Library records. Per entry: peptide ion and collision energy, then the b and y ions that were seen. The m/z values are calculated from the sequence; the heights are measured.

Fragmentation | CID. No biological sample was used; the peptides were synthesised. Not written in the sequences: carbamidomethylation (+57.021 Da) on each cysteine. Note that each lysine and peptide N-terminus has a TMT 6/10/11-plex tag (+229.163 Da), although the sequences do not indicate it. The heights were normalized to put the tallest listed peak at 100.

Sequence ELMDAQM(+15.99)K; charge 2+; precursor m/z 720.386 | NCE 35
359.213 20 b1
376.276 40 y1
472.297 20 b2
603.337 100 b3
651.370 20 y3
837.434 80 y5
1064.495 20 b7

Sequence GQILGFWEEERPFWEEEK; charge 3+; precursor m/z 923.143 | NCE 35
287.192 3 b1
376.276 33 y1
415.250 19 b2
475.245 5 y5^2+
505.318 22 y2
528.334 23 b3
548.779 1 y6^2+
597.306 8 y7^2+
634.361 24 y3
641.418 31 b4
675.356 56 y8^2+
698.440 14 b5
739.878 100 y9^2+
763.404 21 y4
787.912 74 b11^2+
804.399 27 y10^2+
836.438 5 b12^2+
845.508 38 b6
868.920 15 y11^2+
909.972 5 b13^2+
949.483 12 y5
961.960 19 y12^2+
1003.012 5 b14^2+
1031.588 15 b7
1035.494 10 y13^2+
1064.005 60 y14^2+
1067.533 38 b15^2+
1096.551 3 y6
1120.547 44 y15^2+
1132.055 19 b16^2+
1160.630 26 b8
1177.089 17 y16^2+
1193.604 56 y7
1196.576 41 b17^2+
1241.118 6 y17^2+
1289.673 41 b9
1349.705 3 y8
1418.715 15 b10
1478.748 3 y9
1574.816 5 b11
1607.790 3 y10
1671.869 3 b12

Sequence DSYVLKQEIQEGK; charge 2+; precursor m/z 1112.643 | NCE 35
345.197 4 b1
376.276 3 y1
432.229 4 b2
433.297 13 y2
562.340 7 y3
595.292 9 b3
690.398 9 y4
694.361 11 b4
709.424 5 y8^2+
711.406 4 b8^2+
765.966 5 y9^2+
767.948 3 b9^2+
803.482 12 y5
807.445 8 b5
815.501 4 y10^2+
831.977 4 b10^2+
896.498 4 b11^2+
897.032 7 y11^2+
925.009 2 b12^2+
932.525 13 y6
940.548 100 y12^2+
1060.584 12 y7
1164.703 14 b6
1292.761 9 b7
1417.842 14 y8
1421.804 15 b8
1530.926 11 y9
1534.888 9 b9
1629.994 4 y10
1662.947 6 b10
1791.989 10 b11
1793.057 9 y11
1849.011 2 b12
1880.089 5 y12